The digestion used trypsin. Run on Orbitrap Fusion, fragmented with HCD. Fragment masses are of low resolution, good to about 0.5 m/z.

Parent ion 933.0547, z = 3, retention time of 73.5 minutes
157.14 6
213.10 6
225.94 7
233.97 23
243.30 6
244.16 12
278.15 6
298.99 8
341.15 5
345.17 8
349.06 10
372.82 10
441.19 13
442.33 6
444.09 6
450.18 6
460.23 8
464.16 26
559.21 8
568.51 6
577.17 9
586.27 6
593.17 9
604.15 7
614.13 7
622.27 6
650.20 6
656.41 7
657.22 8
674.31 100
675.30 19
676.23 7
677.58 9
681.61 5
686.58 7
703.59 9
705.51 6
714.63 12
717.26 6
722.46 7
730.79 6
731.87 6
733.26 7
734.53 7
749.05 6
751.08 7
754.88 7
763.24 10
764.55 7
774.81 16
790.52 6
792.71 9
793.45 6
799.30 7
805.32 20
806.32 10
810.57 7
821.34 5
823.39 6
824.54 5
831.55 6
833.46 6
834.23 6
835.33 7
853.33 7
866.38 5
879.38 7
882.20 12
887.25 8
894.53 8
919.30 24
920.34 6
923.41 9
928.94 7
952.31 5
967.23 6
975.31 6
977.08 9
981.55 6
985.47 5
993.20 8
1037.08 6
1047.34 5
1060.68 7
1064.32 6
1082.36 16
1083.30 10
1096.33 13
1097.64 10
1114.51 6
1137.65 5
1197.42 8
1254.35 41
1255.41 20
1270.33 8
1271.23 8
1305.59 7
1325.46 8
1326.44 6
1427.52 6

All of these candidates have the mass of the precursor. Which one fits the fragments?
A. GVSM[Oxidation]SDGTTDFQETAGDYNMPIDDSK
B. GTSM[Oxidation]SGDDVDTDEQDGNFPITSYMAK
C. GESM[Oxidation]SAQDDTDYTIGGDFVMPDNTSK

Option A: GVSM[Oxidation]SDGTTDFQETAGDYNMPIDDSK.

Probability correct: 99%
Identified fragments: 157.14 (b2+); 233.97 (y2+); 244.16 (b3+); 349.06 (y3+); 464.16 (y4+); 559.21 (y5-H2O+); 577.17 (y5+); 593.17 (b6+); 650.20 (b7+); 657.22 (y6-NH3+); 674.31 (y6+); 675.30 (y6+ isotope); 733.26 (b8-H2O+); 763.24 (b15-H2O++); 805.32 (y7+); 806.32 (y7+ isotope); 834.23 (b9-H2O+); 919.30 (y8+); 920.34 (y8+ isotope); 967.23 (b10+); 1082.36 (y9+); 1083.30 (y9+ isotope); 1096.33 (b11-H2O+); 1197.42 (y10+); 1254.35 (y11+); 1255.41 (y11+ isotope); 1325.46 (y12+); 1326.44 (y12+ isotope)